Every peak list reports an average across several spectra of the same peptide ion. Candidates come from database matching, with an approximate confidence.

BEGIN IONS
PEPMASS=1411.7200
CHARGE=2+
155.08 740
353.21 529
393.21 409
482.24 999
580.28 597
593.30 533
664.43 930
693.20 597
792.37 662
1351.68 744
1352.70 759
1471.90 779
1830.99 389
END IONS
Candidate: HC[+57.0215]PNALVNMISNPVNSTVPIAAEVFK
Confidence in the match: highly likely, 90%
PTMs: carbamidomethylation on C2 | Elemental formula: C124H200N34O37S2 | Monoisotopic mass: 2821.4255 Da | Bond coverage: 7 of 25 | Order taken from the database: H1-A5, N8-N12, P13-I20, A22-E23, V24-K26
Assigned peaks:
y6+: 664.43
y14+: 1471.90
b12+ isotope: 1352.70
b12+: 1351.68
b7+: 792.37
b6+: 693.20
b5+: 580.28
y5+: 593.30
y3+: 393.21

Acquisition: Species: Zea mays. Acquired with HCD fragmentation. MS2 resolution: low (0.5 m/z tolerance).